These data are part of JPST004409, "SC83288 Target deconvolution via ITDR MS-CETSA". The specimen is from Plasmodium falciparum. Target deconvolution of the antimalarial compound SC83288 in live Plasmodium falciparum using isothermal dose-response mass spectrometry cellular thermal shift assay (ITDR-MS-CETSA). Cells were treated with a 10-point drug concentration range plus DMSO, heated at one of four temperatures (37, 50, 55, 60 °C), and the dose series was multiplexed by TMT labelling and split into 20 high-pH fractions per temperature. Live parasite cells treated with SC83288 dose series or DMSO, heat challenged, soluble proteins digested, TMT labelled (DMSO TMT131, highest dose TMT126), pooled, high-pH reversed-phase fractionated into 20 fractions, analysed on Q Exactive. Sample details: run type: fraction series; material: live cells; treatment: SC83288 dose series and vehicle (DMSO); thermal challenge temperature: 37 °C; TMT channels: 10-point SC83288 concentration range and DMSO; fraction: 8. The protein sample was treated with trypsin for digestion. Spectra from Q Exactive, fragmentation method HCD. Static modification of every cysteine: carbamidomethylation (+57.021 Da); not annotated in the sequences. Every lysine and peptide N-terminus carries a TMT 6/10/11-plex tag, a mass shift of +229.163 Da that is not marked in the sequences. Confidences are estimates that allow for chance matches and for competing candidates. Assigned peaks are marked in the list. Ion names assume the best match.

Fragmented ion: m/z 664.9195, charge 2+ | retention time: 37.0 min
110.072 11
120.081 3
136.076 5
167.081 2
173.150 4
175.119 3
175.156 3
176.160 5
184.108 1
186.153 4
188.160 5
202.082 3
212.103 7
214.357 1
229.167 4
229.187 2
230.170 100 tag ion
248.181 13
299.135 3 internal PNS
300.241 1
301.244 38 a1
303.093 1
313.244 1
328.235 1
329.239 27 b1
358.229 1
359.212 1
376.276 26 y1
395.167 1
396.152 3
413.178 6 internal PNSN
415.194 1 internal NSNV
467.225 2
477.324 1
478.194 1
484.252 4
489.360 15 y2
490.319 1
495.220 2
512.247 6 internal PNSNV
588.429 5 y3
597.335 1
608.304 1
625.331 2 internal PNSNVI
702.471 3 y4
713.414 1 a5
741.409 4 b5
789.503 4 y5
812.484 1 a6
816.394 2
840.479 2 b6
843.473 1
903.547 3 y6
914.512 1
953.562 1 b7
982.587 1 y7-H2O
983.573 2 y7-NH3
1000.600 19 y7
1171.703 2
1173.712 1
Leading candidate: VPNSNVIK
Estimated probability: 0.99
Modifications: only the fixed ones
Molecular formula: C54[13C]8H107N13[15N]2O16
Theoretical neutral mass: 1327.8229 Da
Precursor error: +1.1 ppm
Matched intensity: 72%
Bonds covered: 7 of 7
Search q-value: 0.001
Species: Plasmodium falciparum
Precursor neutral mass: 1327.824 Da
Order taken from the database: none